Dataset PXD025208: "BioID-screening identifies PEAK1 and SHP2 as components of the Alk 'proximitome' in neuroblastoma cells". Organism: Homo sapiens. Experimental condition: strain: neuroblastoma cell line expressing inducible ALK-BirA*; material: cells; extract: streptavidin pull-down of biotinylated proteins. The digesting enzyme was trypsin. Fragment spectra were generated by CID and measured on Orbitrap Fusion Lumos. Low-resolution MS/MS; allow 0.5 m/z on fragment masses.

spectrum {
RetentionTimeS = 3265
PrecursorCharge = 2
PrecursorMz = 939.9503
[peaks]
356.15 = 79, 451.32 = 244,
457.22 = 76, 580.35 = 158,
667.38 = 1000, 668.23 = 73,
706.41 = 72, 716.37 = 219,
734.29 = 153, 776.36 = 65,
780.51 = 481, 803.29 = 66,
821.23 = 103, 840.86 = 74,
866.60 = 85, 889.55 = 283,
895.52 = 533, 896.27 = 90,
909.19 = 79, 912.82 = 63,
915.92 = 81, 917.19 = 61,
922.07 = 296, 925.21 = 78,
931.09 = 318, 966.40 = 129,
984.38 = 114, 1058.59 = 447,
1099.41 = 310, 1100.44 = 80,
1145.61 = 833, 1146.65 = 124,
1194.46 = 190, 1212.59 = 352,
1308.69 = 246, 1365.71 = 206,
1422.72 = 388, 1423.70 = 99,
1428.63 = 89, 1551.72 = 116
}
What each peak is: 451.32 y1 +K(tmtpro), 580.35 y2 +E, 667.38 y3 +S, 780.51 y4 +I, 895.52 y5 +D, 1058.59 y6 +Y, 1145.61 y7 +S, 1308.69 y8 +Y, 1365.71 y9 +G, 1422.72 y10 +G, 1551.72 y11 +E, 776.36 y11^2, 840.86 y12^2 +E, 889.55 y13^2 +P, 457.22 b4, 734.29 b7 +GGY, 821.23 b8 +S, 984.38 b9 +Y, 1099.41 b10 +D, 1212.59 b11 +I, 1428.63 b13 +SE, 716.37 b7-H2O, 803.29 b8-H2O, 966.40 b9-H2O, 1194.46 b11-H2O, 706.41 a7, 931.09 precursor-H2O^2, 668.23 y3 M+1, 1100.44 b10 M+1, 1146.65 y7 M+1, 1423.70 y10 M+1
Shortlist:
1. TPEEGGYSYDISEK(tmtpro) [99%]
Calculated monoisotopic mass: 1877.8855 Da
Precursor mass error: +0.3 ppm
Matched intensity: 89%
Backbone bonds with an ion: 13 of 13
Protein: Microtubule-associated protein 1B (MAP1B, P46821)
Residues: 1949-1962
Protein's organism: Homo sapiens
Observed mass: 1877.886 Da